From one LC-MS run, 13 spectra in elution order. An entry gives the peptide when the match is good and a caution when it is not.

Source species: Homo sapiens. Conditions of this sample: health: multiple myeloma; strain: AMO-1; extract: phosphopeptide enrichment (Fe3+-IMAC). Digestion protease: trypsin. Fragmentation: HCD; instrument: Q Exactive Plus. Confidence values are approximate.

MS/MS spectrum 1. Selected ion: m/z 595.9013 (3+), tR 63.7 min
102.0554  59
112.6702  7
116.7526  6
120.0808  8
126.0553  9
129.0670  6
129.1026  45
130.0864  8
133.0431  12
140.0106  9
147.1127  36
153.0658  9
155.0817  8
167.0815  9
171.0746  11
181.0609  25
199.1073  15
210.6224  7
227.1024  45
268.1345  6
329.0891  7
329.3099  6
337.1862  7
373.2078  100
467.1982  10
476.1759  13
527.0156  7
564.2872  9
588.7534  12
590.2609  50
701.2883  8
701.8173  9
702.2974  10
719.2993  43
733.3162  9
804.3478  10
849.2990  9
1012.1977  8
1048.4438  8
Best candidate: ESS[+79.9663]PEKEAEEGC[+57.0215]PEK
ID confidence: 80%
Other contenders: ES[+79.9663]SPEKEAEEGC[+57.0215]PEK, 20%
Taxon: Homo sapiens
Neutral mass: 1784.682 Da
Labelled peaks for the leading candidate:
a1 102.0554
y1-H2O 129.1026
y1-NH3 130.0864
imm(C(cam)) 133.0431
y1 147.1127
int(PE-CO) 199.1073
int(PE) 227.1024
y3 373.2078
y10^2 588.7534
y5 590.2609
y6-H2O 701.2883
y12^2 701.8173
y6 719.2993
b7-H2O 849.2990
y9 1048.4438

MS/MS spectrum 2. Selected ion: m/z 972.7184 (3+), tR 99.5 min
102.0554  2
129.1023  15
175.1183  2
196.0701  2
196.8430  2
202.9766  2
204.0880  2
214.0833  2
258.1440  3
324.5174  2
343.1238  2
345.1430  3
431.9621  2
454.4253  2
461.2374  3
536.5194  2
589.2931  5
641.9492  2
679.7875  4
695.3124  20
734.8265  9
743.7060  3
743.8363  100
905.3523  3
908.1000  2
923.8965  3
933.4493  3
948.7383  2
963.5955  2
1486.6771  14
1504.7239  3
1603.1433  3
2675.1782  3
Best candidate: GSS[+79.9663]EQAESDNMDVPPEDDSKEGAGEQK
ID confidence: 35%
Other contenders: GSSEQAES[+79.9663]DNMDVPPEDDSKEGAGEQK, 30%; GS[+79.9663]SEQAESDNMDVPPEDDSKEGAGEQK, 25%
Taxon: Homo sapiens
Neutral mass: 2915.133 Da
Labelled peaks for the leading candidate:
imm(E) 102.0554
y1-H2O 129.1023
b3-H3PO4 214.0833
y2-NH3 258.1440
b4-H3PO4 343.1238
y4 461.2374
y6 589.2931
y13^2 695.3124
y14-H2O^2 734.8265
y14^2 743.8363
y9 933.4493
y14 1486.6771

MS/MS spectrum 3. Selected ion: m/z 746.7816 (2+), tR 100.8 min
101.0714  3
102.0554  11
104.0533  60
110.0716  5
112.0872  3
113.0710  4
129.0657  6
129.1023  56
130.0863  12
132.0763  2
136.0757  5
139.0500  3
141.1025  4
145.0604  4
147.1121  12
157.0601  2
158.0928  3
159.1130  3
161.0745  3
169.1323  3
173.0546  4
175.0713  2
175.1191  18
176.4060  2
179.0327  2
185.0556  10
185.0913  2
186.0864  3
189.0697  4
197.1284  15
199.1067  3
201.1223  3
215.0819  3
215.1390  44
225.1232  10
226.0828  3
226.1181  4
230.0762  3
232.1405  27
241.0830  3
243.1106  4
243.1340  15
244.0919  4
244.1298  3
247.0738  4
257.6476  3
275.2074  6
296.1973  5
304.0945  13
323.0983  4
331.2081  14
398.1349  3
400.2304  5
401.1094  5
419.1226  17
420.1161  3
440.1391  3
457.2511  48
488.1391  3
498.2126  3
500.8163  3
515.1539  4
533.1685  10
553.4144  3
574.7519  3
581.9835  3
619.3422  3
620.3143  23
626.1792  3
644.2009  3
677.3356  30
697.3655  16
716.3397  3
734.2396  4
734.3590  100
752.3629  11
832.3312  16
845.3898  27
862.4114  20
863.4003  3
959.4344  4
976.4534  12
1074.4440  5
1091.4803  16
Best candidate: DGMDNQGGYGS[+79.9663]VGR
ID confidence: 99%
PTMs: phosphorylation on S11
Formula: C55H86N19O26PS
Theoretical neutral mass: 1491.5450 Da
Taxon: Homo sapiens
Neutral mass: 1491.549 Da
Labelled peaks:
imm(Q) 101.0714
imm(M) 104.0533
imm(R-NH3) 112.0872
imm(Y) 136.0757
a2 145.0604
y1-NH3 158.0928
int(GM-CO) 161.0745
b2 173.0546
y1 175.1191
int(QG) 186.0864
int(GM) 189.0697
int(DN) 230.0762
y2 232.1405
int(NQ) 243.1106
int(MD) 247.0738
b3 304.0945
y3 331.2081
y4-H3PO4 400.2304
b4-H2O 401.1094
b4 419.1226
y5-H3PO4 457.2511
y4 498.2126
b5-H2O 515.1539
b5 533.1685
y6-H3PO4 620.3143
b6-NH3 644.2009
y7-H3PO4 677.3356
y8-H3PO4 734.3590
y8 832.3312
y9-H3PO4 862.4114
y10-H3PO4 976.4534
y10 1074.4440
y11-H3PO4 1091.4803

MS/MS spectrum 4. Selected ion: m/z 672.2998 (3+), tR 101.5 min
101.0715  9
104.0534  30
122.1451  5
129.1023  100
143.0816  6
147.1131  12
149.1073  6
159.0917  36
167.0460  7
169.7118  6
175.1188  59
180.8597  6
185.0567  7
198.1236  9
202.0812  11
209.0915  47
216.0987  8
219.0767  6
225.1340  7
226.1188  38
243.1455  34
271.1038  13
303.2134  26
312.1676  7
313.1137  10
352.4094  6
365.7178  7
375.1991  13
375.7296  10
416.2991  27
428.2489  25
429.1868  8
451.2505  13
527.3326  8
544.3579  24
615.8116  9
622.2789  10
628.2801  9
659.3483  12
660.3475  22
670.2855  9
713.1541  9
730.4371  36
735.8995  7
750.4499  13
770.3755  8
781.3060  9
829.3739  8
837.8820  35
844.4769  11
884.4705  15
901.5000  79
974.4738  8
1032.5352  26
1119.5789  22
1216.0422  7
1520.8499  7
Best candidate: NKS[+79.9663]NEDQSMGNWQIKR
ID confidence: 95%
PTMs: phosphorylation on S3
Formula: C79H128N27O31PS
Theoretical neutral mass: 2013.8728 Da
Taxon: Homo sapiens
Neutral mass: 2013.878 Da
Labelled peaks:
imm(Q) 101.0715
imm(M) 104.0534
imm(W) 159.0917
y1 175.1188
int(QS) 216.0987
b2-H2O 225.1340
b2-NH3 226.1188
b2 243.1455
y2 303.2134
b3-H3PO4 312.1676
y5^2 365.7178
y3 416.2991
int(NWQ) 429.1868
y7^2 451.2505
y4-NH3 527.3326
y4 544.3579
y10-NH3^2 615.8116
b6-H3PO4 670.2855
y5 730.4371
y14-H3PO4^2 837.8820
y6 844.4769
y7-NH3 884.4705
y7 901.5000
y8 1032.5352
y9 1119.5789

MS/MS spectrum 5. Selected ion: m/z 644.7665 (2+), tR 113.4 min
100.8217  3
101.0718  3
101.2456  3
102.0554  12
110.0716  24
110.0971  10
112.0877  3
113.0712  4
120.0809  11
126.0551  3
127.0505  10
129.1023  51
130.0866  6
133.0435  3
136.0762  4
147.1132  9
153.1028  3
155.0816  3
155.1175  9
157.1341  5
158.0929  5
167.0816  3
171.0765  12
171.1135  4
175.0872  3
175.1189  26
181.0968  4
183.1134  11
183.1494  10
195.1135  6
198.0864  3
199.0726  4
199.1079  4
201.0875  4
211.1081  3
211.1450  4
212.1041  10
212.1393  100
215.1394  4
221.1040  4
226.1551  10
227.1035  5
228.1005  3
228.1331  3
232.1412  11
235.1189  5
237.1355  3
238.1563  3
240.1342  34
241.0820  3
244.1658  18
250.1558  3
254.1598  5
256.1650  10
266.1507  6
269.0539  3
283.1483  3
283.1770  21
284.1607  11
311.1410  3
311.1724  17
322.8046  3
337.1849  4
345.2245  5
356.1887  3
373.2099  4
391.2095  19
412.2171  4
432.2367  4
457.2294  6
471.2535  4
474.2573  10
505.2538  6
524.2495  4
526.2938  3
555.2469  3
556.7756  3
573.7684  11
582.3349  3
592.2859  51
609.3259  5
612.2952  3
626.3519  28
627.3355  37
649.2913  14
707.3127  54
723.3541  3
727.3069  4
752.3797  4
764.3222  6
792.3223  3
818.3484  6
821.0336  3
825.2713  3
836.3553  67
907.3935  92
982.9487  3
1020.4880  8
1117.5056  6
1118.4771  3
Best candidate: TS[+79.9663]LAEDSC[+57.0215]LGR
ID confidence: 90%
Other contenders: T[+79.9663]SLAEDSC[+57.0215]LGR, 5%
PTMs: phosphorylation on S2 and carbamidomethylation on C8
Formula: C47H82N15O23PS
Theoretical neutral mass: 1287.5166 Da
Taxon: Homo sapiens
Neutral mass: 1287.518 Da
Labelled peaks for the leading candidate:
imm(E) 102.0554
imm(R-NH3) 112.0877
imm(C(cam)) 133.0435
y1-NH3 158.0929
b2-H3PO4 171.0765
y1 175.1189
y2 232.1412
b2 269.0539
b3-H3PO4 284.1607
y3 345.2245
y4 505.2538
y5 592.2859
y6 707.3127
y7-H2O 818.3484
y7 836.3553
y8 907.3935
y9 1020.4880

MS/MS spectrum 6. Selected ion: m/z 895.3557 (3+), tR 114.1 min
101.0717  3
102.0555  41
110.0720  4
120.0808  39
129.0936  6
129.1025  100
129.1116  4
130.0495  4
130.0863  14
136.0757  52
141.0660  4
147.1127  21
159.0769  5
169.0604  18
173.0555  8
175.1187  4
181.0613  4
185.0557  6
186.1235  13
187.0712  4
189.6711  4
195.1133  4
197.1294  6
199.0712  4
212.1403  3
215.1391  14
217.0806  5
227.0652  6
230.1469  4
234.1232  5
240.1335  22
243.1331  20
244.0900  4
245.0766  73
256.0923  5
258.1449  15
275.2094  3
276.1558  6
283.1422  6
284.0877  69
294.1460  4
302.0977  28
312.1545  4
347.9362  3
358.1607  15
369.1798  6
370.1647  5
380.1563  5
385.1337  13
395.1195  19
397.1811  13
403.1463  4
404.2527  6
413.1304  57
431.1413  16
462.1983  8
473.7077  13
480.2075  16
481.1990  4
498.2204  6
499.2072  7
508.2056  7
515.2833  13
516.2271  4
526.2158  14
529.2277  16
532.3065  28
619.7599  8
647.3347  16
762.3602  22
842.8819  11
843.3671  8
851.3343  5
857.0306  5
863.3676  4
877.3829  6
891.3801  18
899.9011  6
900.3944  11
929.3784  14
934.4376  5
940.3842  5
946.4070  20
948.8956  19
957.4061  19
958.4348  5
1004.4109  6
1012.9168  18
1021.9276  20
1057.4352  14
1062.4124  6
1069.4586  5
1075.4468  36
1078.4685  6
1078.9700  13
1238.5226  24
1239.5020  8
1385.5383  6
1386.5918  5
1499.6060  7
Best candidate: EGDELEDNGKNFYES[+79.9663]DDDQKEK
ID confidence: 99%
PTMs: phosphorylation on S15
Formula: C107H159N28O51P
Theoretical neutral mass: 2683.0447 Da
Taxon: Homo sapiens
Neutral mass: 2683.045 Da
Labelled peaks:
imm(Q) 101.0717
a1 102.0555
imm(F) 120.0808
y1-H2O 129.1025
y1-NH3 130.0863
imm(Y) 136.0757
y1 147.1127
a2 159.0769
b2-H2O 169.0604
int(GD) 173.0555
int(GK) 186.1235
b2 187.0712
int(EL-CO) 215.1391
int(DE-CO) 217.0806
int(DE-H2O) 227.0652
int(EL) 243.1331
int(DE) 245.0766
y2-H2O 258.1449
y2 276.1558
b3-H2O 284.0877
b3 302.0977
int(DEL) 358.1607
a4 403.1463
y3 404.2527
b4-H2O 413.1304
b4 431.1413
y8-H3PO4^2 473.7077
y4-NH3 515.2833
b5-H2O 526.2158
y4 532.3065
y10-H3PO4^2 619.7599
y5 647.3347
y6 762.3602
y14-H3PO4^2 842.8819
y7 877.3829
y15-H3PO4^2 899.9011
y15-NH3^2 940.3842
y8-H3PO4 946.4070
y15^2 948.8956
y16-H3PO4^2 957.4061
y17-H3PO4^2 1021.9276
y17-NH3^2 1062.4124
b10-H2O 1069.4586
y9-H3PO4 1075.4468
y18-H3PO4^2 1078.4685
y18-H3PO4^2 isotope 1078.9700
y10-H3PO4 1238.5226
y12-H3PO4 1499.6060

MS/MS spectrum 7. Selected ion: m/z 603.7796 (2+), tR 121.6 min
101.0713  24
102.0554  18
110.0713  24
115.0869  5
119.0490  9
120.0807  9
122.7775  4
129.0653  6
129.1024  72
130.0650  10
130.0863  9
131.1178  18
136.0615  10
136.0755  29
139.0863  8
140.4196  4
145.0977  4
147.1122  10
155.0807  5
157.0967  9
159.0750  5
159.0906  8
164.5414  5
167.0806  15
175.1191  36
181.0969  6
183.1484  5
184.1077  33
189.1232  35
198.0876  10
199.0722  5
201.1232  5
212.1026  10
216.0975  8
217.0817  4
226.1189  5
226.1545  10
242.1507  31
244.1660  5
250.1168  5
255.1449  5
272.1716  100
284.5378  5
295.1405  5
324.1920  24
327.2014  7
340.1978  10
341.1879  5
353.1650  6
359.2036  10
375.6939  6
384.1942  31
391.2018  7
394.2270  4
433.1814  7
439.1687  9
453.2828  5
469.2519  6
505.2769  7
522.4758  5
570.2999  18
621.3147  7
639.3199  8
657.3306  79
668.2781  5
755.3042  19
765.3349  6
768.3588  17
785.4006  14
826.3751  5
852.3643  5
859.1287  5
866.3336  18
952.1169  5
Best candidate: [-17.0265]-QVLQSTQS[+79.9663]PR
ID confidence: 98%
PTMs: cyclisation to pyroglutamate on the N-terminus and phosphorylation on S8
Formula: C47H80N15O20P
Theoretical neutral mass: 1205.5442 Da
Taxon: Homo sapiens
Neutral mass: 1205.545 Da
Labelled peaks:
imm(Q) 101.0713
y1 175.1191
y2-NH3 255.1449
y2 272.1716
b3 324.1920
y7-H2O^2 433.1814
y3 439.1687
y4-H3PO4 469.2519
y5-H3PO4 570.2999
y6-H3PO4 657.3306
y5 668.2781
y6 755.3042
y7-NH3 866.3336

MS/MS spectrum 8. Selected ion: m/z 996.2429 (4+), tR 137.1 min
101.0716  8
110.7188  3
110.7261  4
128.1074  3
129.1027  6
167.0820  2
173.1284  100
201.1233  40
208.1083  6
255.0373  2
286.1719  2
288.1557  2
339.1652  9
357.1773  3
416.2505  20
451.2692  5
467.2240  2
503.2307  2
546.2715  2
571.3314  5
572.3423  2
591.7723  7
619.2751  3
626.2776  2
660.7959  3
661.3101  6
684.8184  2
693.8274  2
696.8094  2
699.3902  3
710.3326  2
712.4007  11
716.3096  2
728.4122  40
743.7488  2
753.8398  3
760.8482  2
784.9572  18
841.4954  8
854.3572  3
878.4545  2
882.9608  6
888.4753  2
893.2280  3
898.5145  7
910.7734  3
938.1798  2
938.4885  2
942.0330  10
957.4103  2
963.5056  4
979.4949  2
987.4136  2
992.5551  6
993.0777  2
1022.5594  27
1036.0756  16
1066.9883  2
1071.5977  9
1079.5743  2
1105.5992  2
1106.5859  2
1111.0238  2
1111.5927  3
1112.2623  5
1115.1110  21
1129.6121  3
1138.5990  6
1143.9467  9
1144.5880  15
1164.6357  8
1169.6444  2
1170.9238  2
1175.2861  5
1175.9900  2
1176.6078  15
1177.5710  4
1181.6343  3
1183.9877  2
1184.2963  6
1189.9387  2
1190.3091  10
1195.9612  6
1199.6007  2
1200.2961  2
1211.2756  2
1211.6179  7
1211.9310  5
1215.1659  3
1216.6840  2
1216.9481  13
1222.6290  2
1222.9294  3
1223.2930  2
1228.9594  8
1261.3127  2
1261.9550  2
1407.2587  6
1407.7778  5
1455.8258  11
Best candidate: TVSS[+79.9663]PPTS[+79.9663]PRPGSAATVSASTSNIIPPRHQKPAGAPATK
ID confidence: 50%
Other contenders: TVSS[+79.9663]PPTSPRPGS[+79.9663]AATVSASTSNIIPPRHQKPAGAPATK, 20%; TVSSPPTS[+79.9663]PRPGS[+79.9663]AATVSASTSNIIPPRHQKPAGAPATK, 10%; TVSS[+79.9663]PPT[+79.9663]SPRPGSAATVSASTSNIIPPRHQKPAGAPATK, 5%
Taxon: Homo sapiens
Neutral mass: 3980.942 Da
Labelled peaks for the leading candidate:
imm(Q) 101.0716
y1-H2O 129.1027
a2 173.1284
b2 201.1233
int(SS[+79.9663]) 255.0373
b3 288.1557
b4-H3PO4 357.1773
y4 416.2505
y8 712.4007
int(PPTS[+79.9663]PR) 716.3096
y14^2 728.4122
y22^3 743.7488
y15^2 784.9572
y16^2 841.4954
y17^2 898.5145
y29^3 938.1798
y18^2 942.0330
y19^2 992.5551
y31^3 1022.5594
y20^2 1036.0756
y21^2 1071.5977
y11 1105.5992
y22-NH3^2 1106.5859
y22^2 1115.1110
y23^2 1164.6357
y35^3 1176.6078
y24^2 1215.1659
y14 1455.8258

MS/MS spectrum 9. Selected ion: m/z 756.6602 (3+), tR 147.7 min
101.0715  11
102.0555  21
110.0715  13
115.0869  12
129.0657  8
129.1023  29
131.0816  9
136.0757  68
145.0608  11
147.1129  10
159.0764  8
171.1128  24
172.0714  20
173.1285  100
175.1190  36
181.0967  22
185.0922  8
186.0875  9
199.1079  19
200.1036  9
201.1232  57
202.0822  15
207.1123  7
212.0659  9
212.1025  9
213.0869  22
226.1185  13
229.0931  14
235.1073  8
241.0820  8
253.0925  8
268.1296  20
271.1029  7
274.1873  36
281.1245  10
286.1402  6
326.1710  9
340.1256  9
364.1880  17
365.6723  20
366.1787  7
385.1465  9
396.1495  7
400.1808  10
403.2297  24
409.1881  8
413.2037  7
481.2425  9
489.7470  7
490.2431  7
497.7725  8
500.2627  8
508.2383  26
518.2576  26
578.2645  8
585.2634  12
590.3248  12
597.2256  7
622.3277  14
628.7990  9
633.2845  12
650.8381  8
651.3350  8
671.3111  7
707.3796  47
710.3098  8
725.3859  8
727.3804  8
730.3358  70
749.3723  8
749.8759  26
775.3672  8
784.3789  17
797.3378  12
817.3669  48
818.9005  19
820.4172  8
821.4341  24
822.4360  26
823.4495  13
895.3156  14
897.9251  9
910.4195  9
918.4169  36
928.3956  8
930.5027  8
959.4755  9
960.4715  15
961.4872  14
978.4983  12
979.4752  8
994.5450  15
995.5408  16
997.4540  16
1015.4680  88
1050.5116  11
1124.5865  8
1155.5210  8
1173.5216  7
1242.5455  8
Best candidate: SLSNS[+79.9663]NPDISGTPTSPDDEVR
ID confidence: 65%
Other contenders: SLS[+79.9663]NSNPDISGTPTSPDDEVR, 25%; SLSNSNPDISGT[+79.9663]PTSPDDEVR, 5%
Taxon: Homo sapiens
Neutral mass: 2266.959 Da
Labelled peaks for the leading candidate:
imm(E) 102.0555
int(GT-CO) 131.0816
int(SG) 145.0608
int(GT) 159.0764
int(TP-CO) 171.1128
a2 173.1285
y1 175.1190
int(TP-H2O) 181.0967
int(SP) 185.0922
int(TP) 199.1079
b2 201.1232
int(SN) 202.0822
int(NP) 212.1025
int(PD) 213.0869
int(PTS-H2O) 268.1296
y2 274.1873
int(PTS) 286.1402
int(PDI) 326.1710
y6^2 365.6723
y7-H2O^2 400.1808
y3 403.2297
y7^2 409.1881
int(PDIS) 413.2037
y9^2 508.2383
y4 518.2576
y11-H2O^2 578.2645
b6-H3PO4 585.2634
y5 633.2845
y6 730.3358
b8-H3PO4 797.3378
y7 817.3669
b8 895.3156
b9-H3PO4 910.4195
y8 918.4169
b10-H3PO4 997.4540
y9 1015.4680
b12-H3PO4 1155.5210

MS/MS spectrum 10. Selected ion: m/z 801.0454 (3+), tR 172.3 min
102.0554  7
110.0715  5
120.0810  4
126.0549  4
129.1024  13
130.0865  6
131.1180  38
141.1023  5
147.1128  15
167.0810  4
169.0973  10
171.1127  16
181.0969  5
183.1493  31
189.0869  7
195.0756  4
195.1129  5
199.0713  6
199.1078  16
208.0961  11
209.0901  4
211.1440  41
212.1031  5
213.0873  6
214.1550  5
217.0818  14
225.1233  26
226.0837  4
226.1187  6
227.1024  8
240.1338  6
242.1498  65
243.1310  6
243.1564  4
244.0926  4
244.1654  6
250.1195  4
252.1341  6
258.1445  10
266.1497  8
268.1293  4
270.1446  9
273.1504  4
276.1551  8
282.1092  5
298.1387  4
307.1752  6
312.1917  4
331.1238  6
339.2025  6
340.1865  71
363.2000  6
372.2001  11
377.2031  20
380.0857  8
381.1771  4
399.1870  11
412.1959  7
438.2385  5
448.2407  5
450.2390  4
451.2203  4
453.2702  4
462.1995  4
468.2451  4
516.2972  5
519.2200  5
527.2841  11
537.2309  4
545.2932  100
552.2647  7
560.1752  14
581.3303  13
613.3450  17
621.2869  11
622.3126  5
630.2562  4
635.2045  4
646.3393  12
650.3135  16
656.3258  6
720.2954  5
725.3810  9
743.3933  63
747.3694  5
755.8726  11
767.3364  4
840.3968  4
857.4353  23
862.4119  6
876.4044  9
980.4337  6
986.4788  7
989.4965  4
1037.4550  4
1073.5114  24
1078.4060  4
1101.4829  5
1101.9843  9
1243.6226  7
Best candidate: IQPLEPDS[+79.9663]PTGLSENPTPATEK
ID confidence: 95%
Other contenders: IQPLEPDSPT[+79.9663]GLSENPTPATEK, 5%
PTMs: phosphorylation on S8
Formula: C100H162N25O41P
Theoretical neutral mass: 2400.1098 Da
Taxon: Homo sapiens
Neutral mass: 2400.114 Da
Labelled peaks for the leading candidate:
imm(E) 102.0554
y1-H2O 129.1024
y1-NH3 130.0865
int(PA-CO) 141.1023
y1 147.1128
int(PA) 169.0973
int(GL) 171.1127
int(PT-H2O) 181.0969
int(PL-CO) 183.1493
int(SE-CO) 189.0869
int(SE-H2O) 199.0713
int(PT) 199.1078
int(EP-H2O) 209.0901
int(PL) 211.1440
int(NP) 212.1031
int(PD) 213.0873
a2 214.1550
int(SE) 217.0818
b2-NH3 225.1233
int(EN-H2O) 226.0837
int(QP) 226.1187
int(EP) 227.1024
b2 242.1498
int(EN) 244.0926
int(TPA-H2O) 252.1341
y2-H2O 258.1445
int(TPA) 270.1446
y5^2 273.1504
y2 276.1551
int(SEN) 331.1238
b3 339.2025
int(PLE) 340.1865
y7^2 372.2001
y3 377.2031
int(PDS[+79.9663]) 380.0857
int(PATE) 399.1870
y4 448.2407
int(QPLE) 468.2451
y5-H2O 527.2841
y5 545.2932
int(PLEPD) 552.2647
b5 581.3303
y12^2 622.3126
int(PDS[+79.9663]PTG) 635.2045
y6 646.3393
y7-H2O 725.3810
y7 743.3933
y15-H3PO4^2 755.8726
y8 857.4353
y9 986.4788
y10 1073.5114
y12 1243.6226

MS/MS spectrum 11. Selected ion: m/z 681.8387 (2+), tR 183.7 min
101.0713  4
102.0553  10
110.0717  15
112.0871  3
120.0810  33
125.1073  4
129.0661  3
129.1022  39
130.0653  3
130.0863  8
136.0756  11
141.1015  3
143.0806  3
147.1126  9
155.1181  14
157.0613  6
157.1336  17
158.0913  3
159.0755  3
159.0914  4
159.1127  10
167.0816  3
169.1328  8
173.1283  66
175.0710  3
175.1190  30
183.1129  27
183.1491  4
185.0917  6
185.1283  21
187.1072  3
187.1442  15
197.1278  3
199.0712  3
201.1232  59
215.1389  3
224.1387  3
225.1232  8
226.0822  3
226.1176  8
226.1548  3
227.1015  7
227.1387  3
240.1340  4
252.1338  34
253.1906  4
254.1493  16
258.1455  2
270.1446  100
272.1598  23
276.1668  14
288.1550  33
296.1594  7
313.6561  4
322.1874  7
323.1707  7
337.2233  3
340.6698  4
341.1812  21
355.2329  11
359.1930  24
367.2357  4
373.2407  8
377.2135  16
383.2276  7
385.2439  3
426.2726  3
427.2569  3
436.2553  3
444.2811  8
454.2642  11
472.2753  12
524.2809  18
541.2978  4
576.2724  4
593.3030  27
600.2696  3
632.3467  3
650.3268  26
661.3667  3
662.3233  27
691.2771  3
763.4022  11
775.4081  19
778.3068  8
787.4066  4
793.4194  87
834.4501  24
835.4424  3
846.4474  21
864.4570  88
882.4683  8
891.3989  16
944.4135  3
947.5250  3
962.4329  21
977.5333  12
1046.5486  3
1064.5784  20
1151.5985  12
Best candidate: LSSLALSS[+79.9663]FTTR
ID confidence: 98%
PTMs: phosphorylation on S8
Formula: C56H96N15O22P
Theoretical neutral mass: 1361.6592 Da
Taxon: Homo sapiens
Neutral mass: 1361.663 Da
Labelled peaks:
imm(R-NH3) 112.0871
imm(F) 120.0810
int(SS-H2O) 157.0613
int(LA-CO) 157.1336
y1-NH3 158.0913
a2 173.1283
int(SS) 175.0710
y1 175.1190
b2-H2O 183.1129
int(LA) 185.1283
b2 201.1232
int(SLA-H2O) 254.1493
b3-H2O 270.1446
int(SLA) 272.1598
y2 276.1668
b3 288.1550
y6-H3PO4^2 340.6698
int(SSLA) 359.1930
y3 377.2135
b4-H2O 383.2276
int(SLAL) 385.2439
a5 444.2811
b5-H2O 454.2642
b5 472.2753
y4 524.2809
y5-H3PO4 593.3030
y5 691.2771
y6 778.3068
y7-H3PO4 793.4194
y8-H3PO4 864.4570
y7 891.3989
y8-H2O 944.4135
y8 962.4329
y9-H3PO4 977.5333
y10-H3PO4 1064.5784
y11-H3PO4 1151.5985

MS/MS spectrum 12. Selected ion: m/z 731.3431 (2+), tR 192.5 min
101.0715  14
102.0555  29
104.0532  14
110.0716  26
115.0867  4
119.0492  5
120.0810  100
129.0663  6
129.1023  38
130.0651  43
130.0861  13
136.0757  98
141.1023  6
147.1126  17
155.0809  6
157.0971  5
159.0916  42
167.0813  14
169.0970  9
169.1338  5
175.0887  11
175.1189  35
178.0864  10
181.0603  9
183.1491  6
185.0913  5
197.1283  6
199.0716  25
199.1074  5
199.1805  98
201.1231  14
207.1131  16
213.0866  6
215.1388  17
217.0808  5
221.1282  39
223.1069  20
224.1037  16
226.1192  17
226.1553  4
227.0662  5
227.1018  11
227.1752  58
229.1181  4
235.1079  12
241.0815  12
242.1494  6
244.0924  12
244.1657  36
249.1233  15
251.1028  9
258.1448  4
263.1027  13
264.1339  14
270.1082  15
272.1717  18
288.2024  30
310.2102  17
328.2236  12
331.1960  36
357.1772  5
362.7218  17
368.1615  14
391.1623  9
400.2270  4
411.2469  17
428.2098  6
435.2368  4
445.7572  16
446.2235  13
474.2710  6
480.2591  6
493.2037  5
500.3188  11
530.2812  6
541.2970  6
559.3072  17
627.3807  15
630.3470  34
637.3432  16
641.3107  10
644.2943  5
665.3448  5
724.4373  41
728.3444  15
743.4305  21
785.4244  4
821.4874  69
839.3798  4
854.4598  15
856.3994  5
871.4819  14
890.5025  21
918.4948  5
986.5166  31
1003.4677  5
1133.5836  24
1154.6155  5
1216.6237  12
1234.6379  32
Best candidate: ESAWS[+79.9663]PPPIEIR
ID confidence: 99%
PTMs: phosphorylation on S5
Formula: C63H97N16O22P
Theoretical neutral mass: 1460.6701 Da
Taxon: Homo sapiens
Neutral mass: 1460.672 Da
Labelled peaks:
a1 102.0555
imm(W) 159.0916
y1 175.1189
b2-H2O 199.0716
b2 217.0808
b3-H2O 270.1082
y2 288.2024
y6^2 362.7218
y7^2 411.2469
y8-H3PO4^2 445.7572
y5 627.3807
y6 724.4373
y7 821.4874
y8-H3PO4 890.5025

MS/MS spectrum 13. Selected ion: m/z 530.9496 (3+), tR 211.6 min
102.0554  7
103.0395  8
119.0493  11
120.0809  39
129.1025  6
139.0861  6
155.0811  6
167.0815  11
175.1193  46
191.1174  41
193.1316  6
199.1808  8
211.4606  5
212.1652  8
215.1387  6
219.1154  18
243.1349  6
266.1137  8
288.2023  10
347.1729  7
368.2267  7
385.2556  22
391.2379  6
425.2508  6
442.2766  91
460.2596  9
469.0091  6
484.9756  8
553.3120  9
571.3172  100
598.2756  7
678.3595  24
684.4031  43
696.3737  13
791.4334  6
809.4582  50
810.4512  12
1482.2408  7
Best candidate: AFLS[+79.9663]PPTLLEGPLR
ID confidence: 95%
PTMs: phosphorylation on S4
Formula: C71H116N17O22P
Theoretical neutral mass: 1589.8218 Da
Taxon: Homo sapiens
Neutral mass: 1589.827 Da
Labelled peaks:
imm(E) 102.0554
imm(F) 120.0809
int(GP) 155.0811
y1 175.1193
a2 191.1174
y3^2 193.1316
int(TL) 215.1387
b2 219.1154
int(LE) 243.1349
y2 288.2023
y3-NH3 368.2267
y3 385.2556
y4-NH3 425.2508
y4 442.2766
y5-H2O 553.3120
y5 571.3172
y6 684.4031
b7-H3PO4 696.3737
b8-H3PO4 809.4582